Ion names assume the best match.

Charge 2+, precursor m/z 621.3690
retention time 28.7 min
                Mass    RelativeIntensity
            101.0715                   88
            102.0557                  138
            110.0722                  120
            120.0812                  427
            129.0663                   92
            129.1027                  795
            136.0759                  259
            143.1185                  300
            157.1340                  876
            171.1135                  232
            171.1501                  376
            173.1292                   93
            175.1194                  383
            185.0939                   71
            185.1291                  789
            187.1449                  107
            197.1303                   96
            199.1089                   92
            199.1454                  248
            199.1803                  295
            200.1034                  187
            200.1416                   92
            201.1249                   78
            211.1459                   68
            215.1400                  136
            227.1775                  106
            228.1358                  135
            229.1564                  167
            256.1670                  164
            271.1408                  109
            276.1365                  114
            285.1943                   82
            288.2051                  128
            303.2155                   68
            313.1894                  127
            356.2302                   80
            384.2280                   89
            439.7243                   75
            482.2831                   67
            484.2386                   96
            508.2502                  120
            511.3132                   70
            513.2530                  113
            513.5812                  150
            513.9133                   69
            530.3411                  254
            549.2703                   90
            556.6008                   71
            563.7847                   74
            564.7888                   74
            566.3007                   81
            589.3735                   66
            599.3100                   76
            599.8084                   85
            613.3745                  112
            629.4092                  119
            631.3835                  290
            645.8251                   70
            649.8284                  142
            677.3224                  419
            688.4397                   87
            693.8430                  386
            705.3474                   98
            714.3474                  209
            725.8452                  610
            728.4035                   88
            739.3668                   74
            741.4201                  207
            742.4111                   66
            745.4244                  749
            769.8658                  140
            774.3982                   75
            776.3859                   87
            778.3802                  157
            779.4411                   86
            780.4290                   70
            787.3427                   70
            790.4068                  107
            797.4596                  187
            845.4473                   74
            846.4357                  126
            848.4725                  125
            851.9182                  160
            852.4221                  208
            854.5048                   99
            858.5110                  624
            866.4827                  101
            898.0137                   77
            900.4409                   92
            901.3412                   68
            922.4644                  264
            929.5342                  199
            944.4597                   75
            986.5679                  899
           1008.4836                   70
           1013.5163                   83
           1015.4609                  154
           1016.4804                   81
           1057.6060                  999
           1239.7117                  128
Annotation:
102.0557	imm E
157.1340	a2+
175.1194	y1+
185.1291	b2+
200.1034	int. AGA
256.1670	b3+
285.1943	a4+
288.2051	y2+
313.1894	b4+
356.2302	a5+
384.2280	b5+
613.3745	y5-H2O+
631.3835	y5+
728.4035	y6-NH3+
745.4244	y6+
858.5110	y7+
929.5342	y8+
986.5679	y9+
1057.6060	y10+
Rank 1: ALAGALNTELIR 0.99
PTMs: none
Precursor error: +7.7 ppm
Share of listed intensity explained: 37%
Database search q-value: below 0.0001
From protein: MoxR-like ATPase (SAMN02745219_02810, A0A1M6K7R0)
Position in protein: 53-64
Observed mass: 1240.723 Da
Another precursor seems to contribute: KFSIIVVAEGAKPVDGELVVQKR [z=4] - y2+ 303.2155, y4+ 530.3411, b5+ 589.3735, y5+ 629.4092, b6+ 688.4397, y11+ 1239.7117

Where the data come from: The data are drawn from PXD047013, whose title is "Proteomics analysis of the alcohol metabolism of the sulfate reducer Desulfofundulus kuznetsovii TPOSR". The origin of the sample is Desulfofundulus sp. TPOSR. Sample conditions: strain: TPOSR (DSM 110707); genome: GCF_011393055.1; material: cells; treatment: lactate (20 mM) as electron donor; time: mid-exponential phase. Protease used: trypsin. Fragment spectra were generated by HCD and measured on Orbitrap Exploris 480.